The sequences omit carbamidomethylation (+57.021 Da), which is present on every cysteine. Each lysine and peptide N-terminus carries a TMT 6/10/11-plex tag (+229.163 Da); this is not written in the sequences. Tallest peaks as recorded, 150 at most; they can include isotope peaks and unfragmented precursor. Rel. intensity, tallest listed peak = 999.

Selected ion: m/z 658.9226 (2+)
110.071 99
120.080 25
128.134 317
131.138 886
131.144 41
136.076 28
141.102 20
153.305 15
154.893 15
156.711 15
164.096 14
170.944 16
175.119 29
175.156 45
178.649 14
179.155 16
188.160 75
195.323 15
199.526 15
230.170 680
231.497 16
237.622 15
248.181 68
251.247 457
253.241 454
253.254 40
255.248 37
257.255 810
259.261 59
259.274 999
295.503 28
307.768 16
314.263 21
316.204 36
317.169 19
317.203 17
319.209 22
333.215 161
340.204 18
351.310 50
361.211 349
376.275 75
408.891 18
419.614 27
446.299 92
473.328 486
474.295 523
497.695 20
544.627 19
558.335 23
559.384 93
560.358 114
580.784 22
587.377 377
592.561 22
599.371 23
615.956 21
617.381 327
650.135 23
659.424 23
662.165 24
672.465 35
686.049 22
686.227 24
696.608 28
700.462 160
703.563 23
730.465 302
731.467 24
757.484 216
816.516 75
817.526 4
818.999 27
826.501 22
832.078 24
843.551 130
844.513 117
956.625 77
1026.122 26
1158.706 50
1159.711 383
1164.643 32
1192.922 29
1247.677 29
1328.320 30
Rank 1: MLILGSPK, near certain
Mods: only the fixed ones | Formula: C55[13C]8H111N11[15N]2O14S | Monoisotopic mass: 1315.8303 Da | Mass error: +0.2 ppm | Intensity explained: 55% | Bonds covered: 7 of 7 | Protein: Glycoside hydrolase family 5 domain-containing protein (MGAL_10B049370, A0A8B6EGW6) | Protein positions: 226-233 | Taxon: Mytilus galloprovincialis | Order not shown by the fragments: none
Annotation: y1 at 376.275; y2 at 473.328; y3 at 560.358; y4 at 617.381; y5 at 730.465; y6 at 843.551; y7 at 956.625; b1 at 361.211; b2 at 474.295; b3 at 587.377; b4 at 700.462; b5 at 757.484; b6 at 844.513; y4-H2O at 599.371; b6-H2O at 826.501; a1 at 333.215; a2 at 446.299; a3 at 559.384; a4 at 672.465; a6 at 816.516; intact tag at 230.170; reporter ion at 128.134; reporter ion at 131.138; reporter ion at 131.144; y5 isotope at 731.467; a6 isotope at 817.526

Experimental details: Organism: Mytilus galloprovincialis. Recorded for this sample: run type: fraction series; material: gills; mixed conditions: control, solvent control (acetone) and TDCPP 10 µg/L at 7 and 28 days; extract: high pH reversed-phase peptide fraction; fraction: fraction 8. Protein cleavage by trypsin. The data come from LTQ Orbitrap Elite.